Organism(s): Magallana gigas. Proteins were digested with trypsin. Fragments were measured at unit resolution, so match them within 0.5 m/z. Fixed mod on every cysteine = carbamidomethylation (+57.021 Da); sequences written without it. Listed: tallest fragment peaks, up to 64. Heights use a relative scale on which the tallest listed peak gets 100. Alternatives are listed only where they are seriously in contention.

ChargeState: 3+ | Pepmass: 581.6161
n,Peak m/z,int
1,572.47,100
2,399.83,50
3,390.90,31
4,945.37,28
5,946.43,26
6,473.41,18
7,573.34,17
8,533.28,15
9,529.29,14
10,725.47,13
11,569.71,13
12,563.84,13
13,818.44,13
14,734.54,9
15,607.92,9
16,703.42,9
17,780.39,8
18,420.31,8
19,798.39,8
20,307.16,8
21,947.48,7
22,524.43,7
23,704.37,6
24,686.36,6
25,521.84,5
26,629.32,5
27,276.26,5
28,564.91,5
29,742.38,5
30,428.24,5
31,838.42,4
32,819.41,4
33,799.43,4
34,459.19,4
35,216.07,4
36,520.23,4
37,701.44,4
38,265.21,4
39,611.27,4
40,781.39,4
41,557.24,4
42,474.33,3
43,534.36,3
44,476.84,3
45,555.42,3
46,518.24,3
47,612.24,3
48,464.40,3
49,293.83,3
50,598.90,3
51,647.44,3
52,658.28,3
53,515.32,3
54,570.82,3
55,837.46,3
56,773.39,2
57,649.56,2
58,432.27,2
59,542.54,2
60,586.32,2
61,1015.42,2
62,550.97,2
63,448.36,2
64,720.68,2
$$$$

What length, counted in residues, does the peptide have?
16 residues in total.

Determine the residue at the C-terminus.
Arginine, written R.

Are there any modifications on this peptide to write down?
No modifications to list.

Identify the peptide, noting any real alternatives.
KIWEESGDPDGPGVTR (prob. 99%)

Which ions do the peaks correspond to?
y2 276.26; y4 432.27; y6 586.32; y7 701.44; y8 798.39; y8^2 399.83; b3 428.24; b4 557.24; b5 686.36; b6 773.39; b8 945.37; b8^2 473.41; b9^2 521.84; b11^2 607.92; b14^2 734.54; y8-H2O 780.39; y8-H2O^2 390.90; b14-H2O^2 725.47; y5 or y11^2 529.29; y8-H2O+i 781.39; y8+i 799.43

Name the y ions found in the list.
y2, y4, y6, y7 and y8.

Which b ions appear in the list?
b3, b4, b5, b6, b8, b9, b11 and b14.